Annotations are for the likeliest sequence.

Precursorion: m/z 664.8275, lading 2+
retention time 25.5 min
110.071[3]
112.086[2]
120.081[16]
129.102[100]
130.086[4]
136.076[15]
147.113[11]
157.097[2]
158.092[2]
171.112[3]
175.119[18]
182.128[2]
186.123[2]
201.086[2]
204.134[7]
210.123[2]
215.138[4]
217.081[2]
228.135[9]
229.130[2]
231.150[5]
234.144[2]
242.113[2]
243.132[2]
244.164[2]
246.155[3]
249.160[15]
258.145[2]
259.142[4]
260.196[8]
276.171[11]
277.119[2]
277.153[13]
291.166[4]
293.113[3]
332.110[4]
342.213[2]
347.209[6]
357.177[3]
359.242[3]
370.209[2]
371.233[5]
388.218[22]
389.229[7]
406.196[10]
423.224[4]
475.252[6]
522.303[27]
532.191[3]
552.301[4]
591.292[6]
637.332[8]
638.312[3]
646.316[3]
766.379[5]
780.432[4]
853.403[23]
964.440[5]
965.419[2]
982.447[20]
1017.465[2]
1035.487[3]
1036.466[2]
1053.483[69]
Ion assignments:
ion	m/z
y1 +R	175.119
y2 +A	246.155
y3 +L	359.242
y4 +Y	522.303
y5 +D	637.332
y6 +E	766.379
y7 +S	853.403
y8 +E	982.447
y9 +A	1053.483
y10++ +K	591.292
b2 +FK	276.171
b3 +A	347.209
y1-NH3	158.092
y2-NH3	229.130
y3-NH3	342.213
y8-H2O	964.440
y8-NH3	965.419
y9-H2O	1035.487
y9-NH3	1036.466
b2-NH3	259.142
internal AE	201.086
internal ES	217.081
internal YL-CO	249.160
internal YL	277.153
internal SED	332.110
imm(R-NH3)	112.086
imm(F)	120.081
imm(Y)	136.076
Best candidate: FKAESEDYLAR (confident)
Modifications: none
Chemical formula: C59H89N15O20
Explained intensity: 53%
Neutral mass: 1327.640 Da
Residues whose order the peaks leave open: none

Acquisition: Recorded for this sample: run type: standard. Fragmentation mode: HCD. Origin: chemical peptide synthesis.